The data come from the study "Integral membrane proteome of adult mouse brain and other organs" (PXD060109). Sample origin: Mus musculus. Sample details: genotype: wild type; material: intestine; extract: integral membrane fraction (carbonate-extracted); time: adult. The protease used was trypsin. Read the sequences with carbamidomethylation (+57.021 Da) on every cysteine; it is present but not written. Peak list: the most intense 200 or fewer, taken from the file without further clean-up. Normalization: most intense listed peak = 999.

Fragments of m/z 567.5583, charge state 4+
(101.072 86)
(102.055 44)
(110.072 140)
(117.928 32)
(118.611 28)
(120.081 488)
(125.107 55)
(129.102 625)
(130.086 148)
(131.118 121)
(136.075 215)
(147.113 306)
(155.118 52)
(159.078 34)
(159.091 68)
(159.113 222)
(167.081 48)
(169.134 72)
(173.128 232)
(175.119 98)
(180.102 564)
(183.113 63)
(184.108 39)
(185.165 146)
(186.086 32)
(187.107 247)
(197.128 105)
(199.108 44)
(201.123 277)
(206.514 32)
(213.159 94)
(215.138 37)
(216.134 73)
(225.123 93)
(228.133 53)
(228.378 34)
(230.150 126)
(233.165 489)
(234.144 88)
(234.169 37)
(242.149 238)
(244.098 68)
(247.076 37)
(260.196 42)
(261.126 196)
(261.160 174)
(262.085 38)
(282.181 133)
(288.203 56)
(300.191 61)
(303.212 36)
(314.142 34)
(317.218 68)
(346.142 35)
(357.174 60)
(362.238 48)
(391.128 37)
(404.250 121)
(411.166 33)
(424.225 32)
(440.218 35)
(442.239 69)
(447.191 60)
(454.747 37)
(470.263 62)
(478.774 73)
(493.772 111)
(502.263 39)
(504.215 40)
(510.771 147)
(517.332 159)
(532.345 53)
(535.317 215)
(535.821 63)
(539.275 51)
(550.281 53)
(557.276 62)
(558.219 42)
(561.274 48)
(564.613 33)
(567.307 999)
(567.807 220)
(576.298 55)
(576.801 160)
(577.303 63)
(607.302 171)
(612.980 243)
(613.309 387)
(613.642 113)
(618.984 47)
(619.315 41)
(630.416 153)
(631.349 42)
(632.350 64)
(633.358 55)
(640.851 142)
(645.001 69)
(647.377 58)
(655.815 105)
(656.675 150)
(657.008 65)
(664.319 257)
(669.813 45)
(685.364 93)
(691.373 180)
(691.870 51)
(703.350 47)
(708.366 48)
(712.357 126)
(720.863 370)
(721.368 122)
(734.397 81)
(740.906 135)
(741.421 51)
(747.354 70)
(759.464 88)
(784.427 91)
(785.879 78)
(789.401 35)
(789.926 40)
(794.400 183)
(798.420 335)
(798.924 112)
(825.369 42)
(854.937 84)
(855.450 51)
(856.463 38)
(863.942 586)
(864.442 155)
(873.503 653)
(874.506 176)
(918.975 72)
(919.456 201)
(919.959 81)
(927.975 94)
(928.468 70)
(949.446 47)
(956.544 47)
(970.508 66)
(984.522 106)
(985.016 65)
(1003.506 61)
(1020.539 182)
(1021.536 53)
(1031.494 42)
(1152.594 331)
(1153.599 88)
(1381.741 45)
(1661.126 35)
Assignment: LSVLQMDVTKPEQIKDAHSK
Conf.: 99%
Modified residues: none
Elemental formula: C98H167N27O32S
Monoisotopic mass: 2266.1991 Da
Precursor mass error: +2.2 ppm
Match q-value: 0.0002
Taxon: Mus musculus
Annotated peaks: 101.072 imm. Q; 102.055 imm. E; 110.072 imm. H; 129.102 y1-H2O; 130.086 y1-NH3; 147.113 y1; 173.128 a2; 183.113 b2-H2O; 201.123 b2; 216.134 y2-H2O; 234.144 y2; 282.181 b3-H2O; 300.191 b3; 346.142 int(MDV); 424.225 y4-H2O; 442.239 y4; 447.191 int(MDVT); 454.747 y8-H2O++; 576.298 y15+++; 576.801 y10++; 577.303 y10++ M+1; 618.984 y16+++; 619.315 y16+++ M+1; 640.851 y11++; 656.675 y17+++; 657.008 y17+++ M+1; 685.364 y6; 691.373 y12++; 691.870 y12++ M+1; 740.906 y13++; 798.420 y14++; 798.924 y14++ M+1; 854.937 y15-H2O++; 863.942 y15++; 864.442 y15++ M+1; 918.975 y16-H2O++; 919.456 y16-NH3++; 919.959 y16-NH3++ M+1; 927.975 y16++; 984.522 y17++; 985.016 y17++ M+1; 1152.594 y10; 1153.599 y10 M+1; 1381.741 y12